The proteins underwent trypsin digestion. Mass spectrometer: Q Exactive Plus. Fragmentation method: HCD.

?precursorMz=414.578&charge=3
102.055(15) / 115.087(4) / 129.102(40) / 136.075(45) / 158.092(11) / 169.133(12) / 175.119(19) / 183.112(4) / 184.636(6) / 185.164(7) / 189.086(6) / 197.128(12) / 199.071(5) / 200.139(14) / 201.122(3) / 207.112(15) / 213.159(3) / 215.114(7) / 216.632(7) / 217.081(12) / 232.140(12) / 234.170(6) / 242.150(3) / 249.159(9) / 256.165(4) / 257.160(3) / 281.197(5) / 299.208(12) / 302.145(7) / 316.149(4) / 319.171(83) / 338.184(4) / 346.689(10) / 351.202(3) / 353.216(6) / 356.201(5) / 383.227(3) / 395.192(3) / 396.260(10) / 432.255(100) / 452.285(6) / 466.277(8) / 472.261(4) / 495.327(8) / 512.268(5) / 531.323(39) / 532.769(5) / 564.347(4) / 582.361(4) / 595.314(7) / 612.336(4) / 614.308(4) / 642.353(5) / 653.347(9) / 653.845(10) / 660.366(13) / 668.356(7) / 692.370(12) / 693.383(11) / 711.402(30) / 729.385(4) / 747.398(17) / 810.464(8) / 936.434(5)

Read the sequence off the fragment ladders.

Since the precursor at m/z 414.578 has charge 3+, its neutral mass is 1240.712 Da.

Reading the y ions from the C-terminus, with water plus a proton (19.018) as the start:
y1 175.119: +156.101 = R
y2 232.140: +57.021 = G
y3 319.171: +87.031 = S
y4 432.255: +113.084 = L/I
y5 531.323: +99.068 = V
y6 660.366: +129.043 = E
y7 747.398: +87.032 = S
Gap from the last y ion to MH+: 494.32 = a gap (residues unknown)

Beginning at a proton (1.007), read the b ions from the N-terminus:
b2 200.139: +199.132 = possibly A + K
b3 299.208: +99.069 = V
b4 396.260: +97.052 = P
b5 495.327: +99.067 = V
b6 582.361: +87.034 = S
b7 711.402: +129.041 = E
b8 810.464: +99.062 = V

Combined: [199.132 Da]VPVSEVLSGR. These steps give only the mass of each gap. L = Leu or Ile.

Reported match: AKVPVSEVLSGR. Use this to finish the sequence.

The gap of 199.132 is AK, calculated 199.132.
Whole peptide: calculated 1240.714 Da, measured 1240.712.

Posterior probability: 98%
Explained peaks: 432.255 y4; 319.171 y3; 531.323 y5; 711.402 b7; 175.119 y1; 747.398 y7; 102.055 imm E; 200.139 b2; 660.366 y6; 232.140 y2; 299.208 b3; 169.133 int(VP-CO); 217.081 int(SE); 197.128 int(VP); 158.092 y1-NH3; 396.260 b4; 495.327 b5; 810.464 b8; 216.632 y4 2+; 302.145 y3-NH3; 185.164 int(VL-CO); 215.114 y2-NH3; 189.086 int(SE-CO); 512.268 int(PVSEV); 642.353 y6-H2O; 281.197 b3-H2O; 199.071 int(SE-H2O); 356.201 b7 2+; 729.385 y7-H2O; 183.112 b2-NH3; 564.347 b6-H2O; 472.261 y9 2+; 316.149 int(VSE); 582.361 b6; 213.159 int(VL); 383.227 int(VPVS); 201.122 int(LS); 257.160 y5-H2O 2+